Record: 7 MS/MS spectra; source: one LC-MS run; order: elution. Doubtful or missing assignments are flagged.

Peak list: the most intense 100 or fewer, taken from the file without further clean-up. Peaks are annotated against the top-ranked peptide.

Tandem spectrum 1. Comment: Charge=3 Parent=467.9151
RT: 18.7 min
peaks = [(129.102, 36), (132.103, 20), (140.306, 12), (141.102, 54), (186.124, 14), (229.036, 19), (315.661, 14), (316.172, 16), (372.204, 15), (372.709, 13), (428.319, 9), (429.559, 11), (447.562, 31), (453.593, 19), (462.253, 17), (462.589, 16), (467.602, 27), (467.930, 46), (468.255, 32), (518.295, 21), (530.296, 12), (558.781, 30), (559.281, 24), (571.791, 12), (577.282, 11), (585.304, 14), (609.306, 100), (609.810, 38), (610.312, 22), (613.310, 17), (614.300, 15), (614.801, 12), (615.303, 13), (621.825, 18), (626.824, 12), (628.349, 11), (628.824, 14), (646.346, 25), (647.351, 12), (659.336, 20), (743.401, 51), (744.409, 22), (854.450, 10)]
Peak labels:
132.10 → y1
186.12 → b1
372.20 → y6^2
372.71 → y6^2+i
518.30 → y4
530.30 → b4
585.30 → b9^2
626.82 → b10-H2O^2
628.35 → y5-H2O
646.35 → y5
647.35 → y5+i
659.34 → b5
743.40 → y6
744.41 → y6+i
854.45 → y7-H2O
Shortlist:
* (cam)-KTKDEPQRETL - 35%
* KTK(cam)DEPQRETL - 15%
* KTKD(cam)EPQRETL - 15%
* K(cam)TKDEPQRETL - 10%
Neutral mass: 1400.723 Da

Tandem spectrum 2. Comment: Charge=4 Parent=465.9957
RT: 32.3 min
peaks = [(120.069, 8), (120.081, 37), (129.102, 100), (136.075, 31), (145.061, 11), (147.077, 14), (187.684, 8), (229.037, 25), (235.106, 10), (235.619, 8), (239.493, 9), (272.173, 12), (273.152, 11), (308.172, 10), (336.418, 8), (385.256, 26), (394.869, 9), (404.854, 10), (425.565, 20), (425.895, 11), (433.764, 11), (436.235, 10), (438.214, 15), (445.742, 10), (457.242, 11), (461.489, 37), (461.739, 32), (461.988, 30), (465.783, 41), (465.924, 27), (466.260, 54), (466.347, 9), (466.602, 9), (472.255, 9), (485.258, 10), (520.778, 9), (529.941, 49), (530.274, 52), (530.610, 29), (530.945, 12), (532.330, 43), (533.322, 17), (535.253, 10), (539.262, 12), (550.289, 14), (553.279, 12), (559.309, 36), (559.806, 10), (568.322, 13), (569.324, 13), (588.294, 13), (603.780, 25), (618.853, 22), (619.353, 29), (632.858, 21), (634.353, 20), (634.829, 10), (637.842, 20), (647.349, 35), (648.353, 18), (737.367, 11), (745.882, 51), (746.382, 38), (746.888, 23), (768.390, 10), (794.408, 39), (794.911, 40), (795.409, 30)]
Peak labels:
120.08 → immonium F
145.06 → internal-GS
272.17 → y2
273.15 → b3
385.26 → y3
425.57 → y10^3
425.90 → y10^3+i
445.74 → y7^2
457.24 → b5
461.49 → p-NH3^4
461.74 → p-NH3^4+i
461.99 → p-NH3^4+2i
529.94 → y13^3
530.27 → b14^3
530.61 → b14^3+i
530.95 → b14^3+2i
532.33 → y4
637.84 → y10^2
647.35 → y5
648.35 → y5+i
737.37 → y12-NH3^2
745.88 → y12^2
746.38 → y12^2+i
746.89 → y12^2+2i
794.41 → y13^2
794.91 → y13^2+i
795.41 → y13^2+2i
Shortlist:
* KGSPSEVREN(deam)KDFIRP selected as M+1 - 90%
Elemental formula: C80H130N24O27; Matched intensity: 50%; Protein: Serine/threonine-protein kinase DCLK1 (DCLK1, O15075); Neutral mass: 1859.954 Da (M+1 peak); Residues the ladder does not order: K1-S3, V7-E9, N10-K11, R15-P16

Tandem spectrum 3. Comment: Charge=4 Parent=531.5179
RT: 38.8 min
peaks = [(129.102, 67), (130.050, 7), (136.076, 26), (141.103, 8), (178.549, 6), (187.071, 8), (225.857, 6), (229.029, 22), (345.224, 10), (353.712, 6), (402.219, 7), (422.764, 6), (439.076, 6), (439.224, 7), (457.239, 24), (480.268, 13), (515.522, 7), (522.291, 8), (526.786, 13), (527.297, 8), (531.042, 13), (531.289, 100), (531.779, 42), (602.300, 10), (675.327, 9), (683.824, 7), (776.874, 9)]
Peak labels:
136.08 → immonium Y
439.22 → b4-H2O
457.24 → b4
480.27 → y8^2
602.30 → y10^2
675.33 → y11-NH3^2
683.82 → y11^2
776.87 → y13^2
Shortlist:
* KEQAIGEYEDLRAENQKT selected as M+1 - 90%
Elemental formula: C89H144N26O34; Matched intensity: 23%; Protein: Shootin-1 (SHTN1, A0MZ66); Neutral mass: 2122.042 Da (M+1 peak); Residues the ladder does not order: K1-A4, G6-E7, E9-D10, L11-T18

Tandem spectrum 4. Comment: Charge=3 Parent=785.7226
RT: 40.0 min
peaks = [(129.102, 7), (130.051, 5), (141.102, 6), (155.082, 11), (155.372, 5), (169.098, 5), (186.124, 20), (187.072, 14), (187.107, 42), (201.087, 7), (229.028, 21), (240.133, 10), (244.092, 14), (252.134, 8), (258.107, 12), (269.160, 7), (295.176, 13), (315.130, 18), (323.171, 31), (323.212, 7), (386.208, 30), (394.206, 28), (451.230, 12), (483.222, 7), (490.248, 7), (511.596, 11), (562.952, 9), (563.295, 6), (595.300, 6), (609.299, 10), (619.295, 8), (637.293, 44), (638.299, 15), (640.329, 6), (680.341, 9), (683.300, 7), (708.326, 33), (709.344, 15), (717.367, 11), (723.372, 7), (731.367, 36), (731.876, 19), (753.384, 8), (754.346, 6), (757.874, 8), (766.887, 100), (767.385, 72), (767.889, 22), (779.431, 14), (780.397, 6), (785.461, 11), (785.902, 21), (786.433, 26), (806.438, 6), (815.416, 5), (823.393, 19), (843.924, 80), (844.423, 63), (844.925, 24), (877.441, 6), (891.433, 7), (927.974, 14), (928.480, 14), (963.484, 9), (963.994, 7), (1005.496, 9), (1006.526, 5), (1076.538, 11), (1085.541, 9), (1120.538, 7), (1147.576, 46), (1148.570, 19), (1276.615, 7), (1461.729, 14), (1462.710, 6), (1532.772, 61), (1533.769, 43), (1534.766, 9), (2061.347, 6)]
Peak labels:
155.08 → internal-PG
169.10 → y2-H2O
187.07 → internal-GE
187.11 → y2
201.09 → internal-AE
240.13 → b2-NH3
244.09 → internal-GGE
252.13 → internal-PGP
258.11 → internal-EQ
315.13 → internal-AGGE
323.17 → internal-APGP
386.21 → b3
394.21 → internal-PGPAA
451.23 → internal-PGPAAG
483.22 → y6-H2O
683.30 → internal-PEQEQA
708.33 → y9-H2O
731.37 → b13^2
757.87 → b14-H2O^2
766.89 → b14^2
767.39 → b14^2+i
767.89 → b14^2+2i
779.43 → b7
815.42 → b15^2
823.39 → y10
843.92 → b16^2
844.42 → b16^2+i
844.93 → b16^2+2i
927.97 → b18^2
928.48 → b18^2+i
963.48 → b19^2
963.99 → b19^2+i
1085.54 → y23^2
1120.54 → b23^2
1461.73 → b13
1532.77 → b14
1533.77 → b14+i
1534.77 → b14+2i
Shortlist:
* K(cam)AEPPKAPEQEQAAPGPAAGGEAP - 25%
* (cam)-KAEPPKAPEQEQAAPGPAAGGEAP - 10%
Neutral mass: 2354.146 Da

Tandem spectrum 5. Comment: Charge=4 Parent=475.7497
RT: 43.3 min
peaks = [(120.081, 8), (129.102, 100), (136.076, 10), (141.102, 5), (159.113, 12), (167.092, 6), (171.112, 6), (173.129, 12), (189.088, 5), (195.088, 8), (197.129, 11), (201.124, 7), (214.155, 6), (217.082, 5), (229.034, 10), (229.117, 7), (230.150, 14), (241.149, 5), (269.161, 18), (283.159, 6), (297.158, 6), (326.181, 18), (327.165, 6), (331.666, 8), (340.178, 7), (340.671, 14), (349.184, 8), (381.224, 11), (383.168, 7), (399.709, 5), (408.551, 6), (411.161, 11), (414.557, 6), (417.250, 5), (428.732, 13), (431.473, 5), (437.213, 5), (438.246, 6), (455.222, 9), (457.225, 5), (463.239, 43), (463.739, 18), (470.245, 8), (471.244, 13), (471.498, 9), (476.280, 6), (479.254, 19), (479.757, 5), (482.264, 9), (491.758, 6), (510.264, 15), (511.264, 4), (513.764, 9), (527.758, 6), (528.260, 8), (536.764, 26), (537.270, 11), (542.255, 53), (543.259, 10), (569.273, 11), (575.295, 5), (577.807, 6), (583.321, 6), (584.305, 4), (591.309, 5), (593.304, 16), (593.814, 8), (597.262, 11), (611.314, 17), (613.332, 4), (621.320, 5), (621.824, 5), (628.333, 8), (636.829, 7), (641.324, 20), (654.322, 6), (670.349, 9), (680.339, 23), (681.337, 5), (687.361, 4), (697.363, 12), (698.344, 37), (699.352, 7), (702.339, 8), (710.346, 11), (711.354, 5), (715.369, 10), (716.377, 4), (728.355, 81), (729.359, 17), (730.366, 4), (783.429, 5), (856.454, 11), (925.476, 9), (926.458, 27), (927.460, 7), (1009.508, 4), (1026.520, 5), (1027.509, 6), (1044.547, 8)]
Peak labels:
167.09 → internal-GH-CO
173.13 → internal-SL-CO
189.09 → internal-TS
195.09 → internal-GH
201.12 → internal-SL
214.16 → a2
217.08 → internal-DT
229.12 → internal-LD
230.15 → internal-TK
269.16 → y2
326.18 → y3
349.18 → b6-H2O^2
381.22 → b3-NH3
411.16 → internal-SEGH
428.73 → y8^2
437.21 → y4-H2O
455.22 → y4
463.24 → b8-H2O^2
463.74 → b8-H2O^2+i
470.25 → y9-H2O^2
471.24 → p-H2O^4
471.50 → p-NH3^4
479.25 → y9^2
479.76 → y9^2+i
510.26 → b4-NH3
511.26 → b4-NH3+i
513.76 → b9-H2O^2
527.76 → y10-H2O^2
528.26 → y10-NH3^2
536.76 → y10^2
537.27 → y10^2+i
542.26 → y5
543.26 → y5+i
577.81 → b10-H2O^2
584.31 → y11-H2O^2
591.31 → y16^3
593.30 → y11^2
611.31 → b5-NH3
621.32 → b11-H2O^2
621.82 → b11-NH3^2
628.33 → b5
636.83 → y12^2
641.32 → y6
687.36 → y13^2
697.36 → b6-H2O
698.34 → b6-NH3
699.35 → b6-NH3+i
710.35 → y7-H2O
711.35 → y7-H2O+i
715.37 → b6
716.38 → b6+i
728.36 → y7
729.36 → y7+i
730.37 → y7+2i
856.45 → y8
925.48 → b8-H2O
926.46 → b8-NH3
927.46 → b8-NH3+i
1026.52 → b9-H2O
1027.51 → b9-NH3
1044.55 → b9
Shortlist:
* QIRETSLDTKSVSEGHL - 99%
Elemental formula: C79H134N24O30; Mass error: -0.0 ppm; Matched intensity: 67%; Protein: Glial fibrillary acidic protein (GFAP, P14136); Neutral mass: 1898.970 Da; Specificity: one end was not made by the enzyme; Residues the ladder does not order: I2-E4, H16-L17

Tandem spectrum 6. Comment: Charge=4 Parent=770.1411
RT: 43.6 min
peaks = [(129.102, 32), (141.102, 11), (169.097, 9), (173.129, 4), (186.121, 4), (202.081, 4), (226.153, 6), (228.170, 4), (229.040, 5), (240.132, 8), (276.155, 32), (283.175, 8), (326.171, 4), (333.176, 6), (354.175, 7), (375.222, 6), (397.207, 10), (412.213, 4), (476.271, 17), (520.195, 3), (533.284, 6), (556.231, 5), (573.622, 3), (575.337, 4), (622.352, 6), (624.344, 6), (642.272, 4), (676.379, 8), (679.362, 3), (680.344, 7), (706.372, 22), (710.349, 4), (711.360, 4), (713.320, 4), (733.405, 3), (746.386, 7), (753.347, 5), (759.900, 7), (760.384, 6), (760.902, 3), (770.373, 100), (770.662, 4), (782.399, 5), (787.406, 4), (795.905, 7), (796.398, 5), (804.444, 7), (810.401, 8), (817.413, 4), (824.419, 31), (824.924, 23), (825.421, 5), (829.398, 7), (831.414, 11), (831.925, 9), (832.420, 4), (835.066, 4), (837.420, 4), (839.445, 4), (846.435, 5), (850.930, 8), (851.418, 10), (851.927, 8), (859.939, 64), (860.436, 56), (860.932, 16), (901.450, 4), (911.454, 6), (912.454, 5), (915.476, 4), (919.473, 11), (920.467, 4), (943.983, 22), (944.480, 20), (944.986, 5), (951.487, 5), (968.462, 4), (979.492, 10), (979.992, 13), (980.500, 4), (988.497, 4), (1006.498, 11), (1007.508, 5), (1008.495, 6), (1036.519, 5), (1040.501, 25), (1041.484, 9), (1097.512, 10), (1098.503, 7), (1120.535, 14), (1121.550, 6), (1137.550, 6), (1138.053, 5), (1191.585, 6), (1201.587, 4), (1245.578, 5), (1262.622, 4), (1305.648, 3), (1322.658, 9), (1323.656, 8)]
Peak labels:
141.10 → internal-PA-CO
169.10 → internal-PA
202.08 → internal-NS
228.17 → internal-VK
240.13 → internal-PAA
276.16 → y2
283.18 → internal-PK(cam)
326.17 → internal-PVE
354.18 → internal-AQGP
375.22 → y3
397.21 → internal-PVEA
476.27 → y4
556.23 → internal-PAANSD
573.62 → b17^3
575.34 → y5
624.34 → b7
676.38 → y6
680.34 → y13^2
710.35 → b14^2
759.90 → b15^2
782.40 → b9
787.41 → y7-NH3
804.44 → y7
824.42 → b16^2
824.92 → b16^2+i
825.42 → b16^2+2i
835.07 → b25^3
850.93 → b17-H2O^2
851.42 → b17-NH3^2
851.93 → b17-NH3^2+i
859.94 → b17^2
860.44 → b17^2+i
860.93 → b17^2+2i
901.45 → y8-H2O
911.45 → b10
912.45 → b10+i
919.47 → y8
943.98 → b19^2
944.48 → b19^2+i
944.99 → b19^2+2i
979.49 → b20^2
979.99 → b20^2+i
980.50 → b20^2+2i
988.50 → y9-H2O
1006.50 → y9
1007.51 → y9+i
1036.52 → b21^2
1040.50 → b11
1120.54 → y10
1137.55 → b12
1191.59 → y11
1201.59 → b24^2
1245.58 → y12-NH3
1262.62 → y12
1305.65 → b13-NH3
1322.66 → b13
1323.66 → b13+i
Shortlist:
* KAQGPAASAEEPK(cam)PVEAPAANSDQTVTVKE - 25%
* K(cam)AQGPAASAEEPKPVEAPAANSDQTVTVKE - 20%
* KAQGPAASAEE(cam)PKPVEAPAANSDQTVTVKE - 10%
* (cam)-KAQGPAASAEEPKPVEAPAANSDQTVTVKE - 5%
Neutral mass: 3076.535 Da

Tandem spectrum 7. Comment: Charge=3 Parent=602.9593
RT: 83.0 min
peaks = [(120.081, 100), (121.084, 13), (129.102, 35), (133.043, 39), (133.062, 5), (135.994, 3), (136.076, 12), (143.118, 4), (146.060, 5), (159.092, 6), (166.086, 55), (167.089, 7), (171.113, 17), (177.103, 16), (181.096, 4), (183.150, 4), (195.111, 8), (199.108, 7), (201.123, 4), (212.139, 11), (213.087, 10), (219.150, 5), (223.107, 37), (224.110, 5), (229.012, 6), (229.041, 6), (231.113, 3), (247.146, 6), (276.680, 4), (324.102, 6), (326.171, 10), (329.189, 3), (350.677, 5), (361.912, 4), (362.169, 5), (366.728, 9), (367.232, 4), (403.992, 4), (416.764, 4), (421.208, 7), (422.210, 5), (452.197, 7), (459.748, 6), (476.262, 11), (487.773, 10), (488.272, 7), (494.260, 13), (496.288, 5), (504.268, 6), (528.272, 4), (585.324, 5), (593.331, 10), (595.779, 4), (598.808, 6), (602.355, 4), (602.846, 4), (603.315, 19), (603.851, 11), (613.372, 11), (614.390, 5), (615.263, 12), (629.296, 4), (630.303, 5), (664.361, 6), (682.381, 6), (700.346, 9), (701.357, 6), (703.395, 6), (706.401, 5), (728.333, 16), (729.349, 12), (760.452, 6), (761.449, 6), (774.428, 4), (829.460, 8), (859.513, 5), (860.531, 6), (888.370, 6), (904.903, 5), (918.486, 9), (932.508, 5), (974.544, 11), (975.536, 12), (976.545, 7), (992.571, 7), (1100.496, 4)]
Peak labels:
120.08 → immonium F
121.08 → immonium F+i
133.04 → immonium C(cam)
136.08 → immonium Y
326.17 → internal-PDI
452.20 → b3
459.75 → y8^2
494.26 → y4
593.33 → y5
615.26 → b4
700.35 → a5
706.40 → y6
728.33 → b5
888.37 → b6
918.49 → y8
Shortlist:
* KYC(cam)YIC(cam)PDIVKEFA selected as M+1 - 98%
Elemental formula: C83H124N18O23S2; Matched intensity: 32%; Neutral mass: 1805.856 Da (M+1 peak); Residues the ladder does not order: K1-C3, P7-D8, K11-A14

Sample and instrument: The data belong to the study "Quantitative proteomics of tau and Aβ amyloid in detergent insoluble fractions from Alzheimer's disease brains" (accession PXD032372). Material from Homo sapiens was analysed. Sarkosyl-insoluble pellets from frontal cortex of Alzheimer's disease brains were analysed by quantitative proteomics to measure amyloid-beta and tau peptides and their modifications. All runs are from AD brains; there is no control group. Conditions of this sample: material: frontal cortex; clinical group: Alzheimer's disease. Proteolysis: Lys-N. Spectra were acquired by HCD fragmentation; the instrument was Orbitrap Eclipse.